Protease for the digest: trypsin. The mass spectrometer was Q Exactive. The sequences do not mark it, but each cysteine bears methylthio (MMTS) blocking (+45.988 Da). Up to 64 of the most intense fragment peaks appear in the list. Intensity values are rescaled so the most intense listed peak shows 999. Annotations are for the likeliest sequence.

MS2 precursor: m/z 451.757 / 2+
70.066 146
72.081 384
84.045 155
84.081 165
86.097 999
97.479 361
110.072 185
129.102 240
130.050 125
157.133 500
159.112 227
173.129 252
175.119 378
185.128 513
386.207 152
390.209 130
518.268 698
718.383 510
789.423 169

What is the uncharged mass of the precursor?
The calculation (m/z − 1.00728) × 2 returns 901.499 Da.

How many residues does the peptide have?
8 residues long.

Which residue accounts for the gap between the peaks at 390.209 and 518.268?
The gap comes to 128.059. The residue that fits is glutamine (Q), residue mass 128.059.

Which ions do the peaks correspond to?
175.119  y(1)
390.209  y(3)
518.268  y(4)
718.383  y(6)
789.423  y(7)
185.128  b(2)
386.207  y(7)-H2O++
157.133  a(2)
72.081  Imm-V
84.045  Imm-Q-NH3
86.097  Imm-L/I

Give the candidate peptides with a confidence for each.
1) LATVQSQR - 99%

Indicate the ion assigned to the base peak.
m/z 86.097 corresponds to Imm-L/I, i.e. the immonium ion of leucine or isoleucine.